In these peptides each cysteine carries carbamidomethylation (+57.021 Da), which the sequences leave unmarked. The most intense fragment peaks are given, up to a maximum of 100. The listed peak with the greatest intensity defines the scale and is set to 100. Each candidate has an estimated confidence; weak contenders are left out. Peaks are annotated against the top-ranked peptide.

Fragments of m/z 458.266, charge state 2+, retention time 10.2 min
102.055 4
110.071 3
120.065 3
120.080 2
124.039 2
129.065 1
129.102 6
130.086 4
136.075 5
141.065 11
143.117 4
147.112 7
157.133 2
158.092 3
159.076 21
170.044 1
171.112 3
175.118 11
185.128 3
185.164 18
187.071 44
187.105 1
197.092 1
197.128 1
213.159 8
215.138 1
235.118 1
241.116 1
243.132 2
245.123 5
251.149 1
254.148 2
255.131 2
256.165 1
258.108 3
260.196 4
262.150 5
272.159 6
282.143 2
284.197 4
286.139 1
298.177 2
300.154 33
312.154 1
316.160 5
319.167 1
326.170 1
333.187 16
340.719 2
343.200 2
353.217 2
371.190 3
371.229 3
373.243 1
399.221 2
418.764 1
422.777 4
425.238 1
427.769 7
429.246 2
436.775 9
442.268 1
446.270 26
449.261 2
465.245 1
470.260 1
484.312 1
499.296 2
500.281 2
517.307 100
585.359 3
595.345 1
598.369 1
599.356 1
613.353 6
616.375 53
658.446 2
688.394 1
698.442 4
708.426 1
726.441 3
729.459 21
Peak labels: y1 = 175.12 | y2 = 262.15 | y3 = 333.19 | y4 = 446.27 | y5 = 517.31 | y6 = 616.38 | y7 = 729.46 | b2 = 187.07 | b3 = 300.15 | b4 = 399.22 | b5 = 470.26 | y1-NH3 = 158.09 | y2-NH3 = 245.12 | y3-NH3 = 316.16 | y4-NH3 = 429.25 | y5-H2O = 499.30 | y5-NH3 = 500.28 | y6-H2O = 598.37 | b3-H2O = 282.14 | a2 = 159.08 | a3 = 272.16 | a4 = 371.23 | a5 = 442.27 | p-H2O++ = 449.26 | internal VA-CO = 143.12 | internal AL-CO = 157.13 | internal VA = 171.11 | internal AL = 185.13 | internal LV-CO = 185.16 | internal LV = 213.16 | internal EL-CO = 215.14 | internal EL = 243.13 | internal ALA = 256.17 | internal LVA = 284.20 | E immonium = 102.06
Matches:
1. GELVALASR	99%
Theoretical neutral mass: 914.5185 Da | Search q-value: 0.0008 | Protein: Inosine-5'-monophosphate dehydrogenase (impdh, Q54QQ0) | Protein positions: 218-226

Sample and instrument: Species listed for the study: Dictyostelium discoideum and Salmonella enterica subsp. enterica serovar Typhimurium str. 14028S. Sample details: fraction: gel slice 5. Digestion enzyme: trypsin. Instrument: Q Exactive; fragmentation: HCD.